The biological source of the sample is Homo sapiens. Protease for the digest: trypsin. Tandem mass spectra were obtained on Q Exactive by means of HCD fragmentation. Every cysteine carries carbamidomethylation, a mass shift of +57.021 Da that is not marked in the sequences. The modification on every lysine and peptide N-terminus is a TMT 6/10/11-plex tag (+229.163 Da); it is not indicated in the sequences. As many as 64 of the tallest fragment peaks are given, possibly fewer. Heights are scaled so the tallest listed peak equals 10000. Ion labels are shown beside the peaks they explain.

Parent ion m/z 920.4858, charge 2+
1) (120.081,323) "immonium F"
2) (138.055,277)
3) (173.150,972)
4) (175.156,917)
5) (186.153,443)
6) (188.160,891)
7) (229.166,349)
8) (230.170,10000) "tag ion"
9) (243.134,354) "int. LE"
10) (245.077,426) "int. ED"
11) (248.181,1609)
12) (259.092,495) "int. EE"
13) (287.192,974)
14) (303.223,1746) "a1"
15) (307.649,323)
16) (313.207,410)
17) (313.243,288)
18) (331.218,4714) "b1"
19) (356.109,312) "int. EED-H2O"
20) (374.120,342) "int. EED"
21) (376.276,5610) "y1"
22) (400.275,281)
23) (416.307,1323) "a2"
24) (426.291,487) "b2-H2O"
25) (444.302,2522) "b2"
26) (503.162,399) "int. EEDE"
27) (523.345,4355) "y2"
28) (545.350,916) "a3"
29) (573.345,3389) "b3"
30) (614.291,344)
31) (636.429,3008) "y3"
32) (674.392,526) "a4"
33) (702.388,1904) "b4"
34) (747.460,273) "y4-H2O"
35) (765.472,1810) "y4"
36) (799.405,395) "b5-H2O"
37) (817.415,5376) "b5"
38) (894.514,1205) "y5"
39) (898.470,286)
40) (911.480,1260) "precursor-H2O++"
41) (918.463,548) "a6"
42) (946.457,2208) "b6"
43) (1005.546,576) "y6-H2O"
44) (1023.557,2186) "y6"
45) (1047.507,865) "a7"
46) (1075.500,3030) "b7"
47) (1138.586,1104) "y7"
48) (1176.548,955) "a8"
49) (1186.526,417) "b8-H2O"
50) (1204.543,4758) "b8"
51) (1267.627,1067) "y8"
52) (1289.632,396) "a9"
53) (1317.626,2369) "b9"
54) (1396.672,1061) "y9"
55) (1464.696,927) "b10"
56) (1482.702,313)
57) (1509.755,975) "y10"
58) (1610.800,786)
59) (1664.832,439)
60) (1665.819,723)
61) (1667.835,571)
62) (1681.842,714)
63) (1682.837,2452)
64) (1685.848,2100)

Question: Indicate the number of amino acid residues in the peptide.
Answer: 11 residues in total.

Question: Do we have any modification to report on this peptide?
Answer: No modification to report.

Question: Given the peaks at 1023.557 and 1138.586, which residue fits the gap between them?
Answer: Observed difference: 115.029. Matching residue: aspartate (D). Residue mass: 115.027.

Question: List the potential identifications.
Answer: TLEEDEEELFK (confidence 0.99)

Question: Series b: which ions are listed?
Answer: b1, b2, b3, b4, b5, b6, b7, b8, b9 and b10.

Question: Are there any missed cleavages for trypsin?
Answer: Missed cleavages: none.

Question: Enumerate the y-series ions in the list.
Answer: y1, y2, y3, y4, y5, y6, y7, y8, y9 and y10.

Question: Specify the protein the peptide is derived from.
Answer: Ran-specific GTPase-activating protein (RANBP1, P43487), residues 40 to 50.